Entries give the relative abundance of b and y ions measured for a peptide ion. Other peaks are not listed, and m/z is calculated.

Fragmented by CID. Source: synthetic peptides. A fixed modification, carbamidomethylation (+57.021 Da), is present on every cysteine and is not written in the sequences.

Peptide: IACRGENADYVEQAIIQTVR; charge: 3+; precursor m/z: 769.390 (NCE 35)
251.134 [3] [b4++] 274.187 [20] [y2] 345.159 [3] [b3]
375.235 [20] [y3] 400.753 [3] [y7++] 464.782 [6] [y8++]
494.219 [3] [b9++] 503.294 [63] [y4] 529.304 [6] [y9++]
558.282 [3] [b5] 575.751 [9] [b10++] 616.378 [71] [y5]
625.285 [20] [b11++] 660.370 [11] [y11++] 687.324 [14] [b6]
689.806 [26] [b12++] 717.883 [9] [y12++] 729.462 [60] [y6]
753.402 [14] [y13++] 753.836 [60] [b13++] 789.354 [100] [b14++]
800.499 [29] [y7] 801.367 [26] [b7] 810.423 [9] [y14++]
845.896 [94] [b15++] 872.404 [9] [b8] 874.944 [6] [y15++]
902.438 [74] [b16++] 903.455 [37] [y16++] 928.557 [20] [y8]
966.468 [49] [b17++] 987.431 [14] [b9] 1016.991 [89] [b18++]
1057.600 [31] [y9] 1061.521 [3] [y18++] 1066.526 [17] [b19++]
1150.495 [9] [b10] 1249.563 [9] [b11]

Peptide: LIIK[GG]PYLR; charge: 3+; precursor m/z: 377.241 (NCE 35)
175.119 [2] [y1] 227.175 [28] [b2] 274.663 [25] [y4++]
288.203 [4] [y2] 291.702 [67] [b4++] 340.259 [9] [b3]
395.732 [18] [y5++] 421.760 [3] [b6++] 451.266 [7] [y3]
452.274 [100] [y6++] 478.302 [1] [b7++] 508.816 [12] [y7++]
548.319 [45] [y4] 582.397 [7] [b4]

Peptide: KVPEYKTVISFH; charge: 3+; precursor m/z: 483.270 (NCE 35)
156.077 [4] [y1] 228.171 [7] [b2] 303.145 [2] [y2]
373.216 [2] [b6++] 390.177 [9] [y3] 416.240 [1] [y7++]
423.740 [3] [b7++] 454.266 [17] [b4] 473.274 [4] [b8++]
497.771 [38] [y8++] 503.261 [19] [y4] 529.816 [2] [b9++]
562.293 [1] [y9++] 573.332 [2] [b10++] 602.330 [26] [y5]
610.819 [100] [y10++] 617.329 [7] [b5] 646.866 [3] [b11++]
660.353 [20] [y11++] 703.377 [14] [y6] 745.424 [13] [b6]
831.472 [3] [y7] 994.536 [2] [y8]

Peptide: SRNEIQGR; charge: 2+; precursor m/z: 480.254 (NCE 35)
175.119 [25] [y1] 232.140 [13] [y2] 237.145 [6] [y4++]
244.140 [15] [b2] 300.659 [7] [b5++] 301.666 [4] [y5++]
358.183 [21] [b3] 360.199 [25] [y3] 364.688 [2] [b6++]
393.199 [6] [b7++] 436.738 [20] [y7++] 473.283 [100] [y4]
487.226 [27] [b4] 600.310 [27] [b5] 602.326 [25] [y5]
716.369 [56] [y6] 728.369 [27] [b6] 785.390 [20] [b7]

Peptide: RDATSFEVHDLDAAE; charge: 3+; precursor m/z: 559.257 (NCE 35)
219.098 [4] [y2] 636.304 [8] [b11++] 667.299 [3] [y12++]
693.818 [8] [b12++] 729.336 [36] [b13++] 764.855 [100] [b14++]

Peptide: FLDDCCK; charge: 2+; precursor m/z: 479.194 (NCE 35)
261.160 [22] [b2] 307.143 [1] [y2] 376.187 [5] [b3]
405.660 [1] [y6++] 467.174 [5] [y3] 491.214 [2] [b4]
582.201 [7] [y4] 697.228 [100] [y5] 810.312 [6] [y6]
811.275 [3] [b6]

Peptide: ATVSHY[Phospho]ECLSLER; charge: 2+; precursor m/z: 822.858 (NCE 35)
272.160 [2] [b3] 304.162 [3] [y2] 359.193 [2] [b4]
389.200 [1] [y6++] 417.246 [8] [y3] 434.665 [1] [b7++]
496.251 [5] [b5] 504.278 [37] [y4] 514.681 [1] [b8++]
571.223 [2] [b9++] 614.739 [2] [b10++] 617.362 [11] [y5]
643.765 [61] [y9++] 671.281 [2] [b11++] 687.281 [100] [y10++]
736.816 [35] [y11++] 739.281 [19] [b6] 777.392 [34] [y6]
787.339 [16] [y12++] 868.324 [5] [b7] 906.435 [26] [y7]
1028.354 [9] [b8] 1141.438 [22] [b9] 1149.465 [56] [y8]
1228.470 [4] [b10] 1286.524 [10] [y9] 1341.554 [2] [b11]
1373.556 [13] [y10] 1470.597 [9] [b12] 1472.624 [2] [y11]

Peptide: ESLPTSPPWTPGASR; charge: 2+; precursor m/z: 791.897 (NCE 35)
390.210 [1] [y4] 484.751 [14] [y9++] 487.262 [38] [y5]
528.266 [3] [b5] 578.791 [16] [y11++] 588.310 [15] [y6]
615.298 [19] [b6] 627.317 [94] [y12++] 683.859 [16] [y13++]
727.375 [2] [y14++] 774.389 [8] [y7] 871.442 [6] [y8]
968.495 [100] [y9] 995.483 [7] [b9] 1055.527 [10] [y10]
1096.531 [20] [b10] 1156.575 [1] [y11] 1253.627 [9] [y12]
1321.642 [2] [b13]

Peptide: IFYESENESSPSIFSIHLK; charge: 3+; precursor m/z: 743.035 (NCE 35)
261.160 [5] [b2] 424.223 [2] [b3] 521.308 [5] [y9++]
553.266 [3] [b4] 564.824 [2] [y10++] 597.372 [3] [y5]
608.340 [3] [y11++] 672.862 [1] [y12++] 729.883 [4] [y13++]
794.404 [4] [y14++] 837.920 [23] [y15++] 902.442 [15] [y16++]
984.455 [100] [b17++] 1041.609 [3] [y9] 1057.507 [10] [y18++]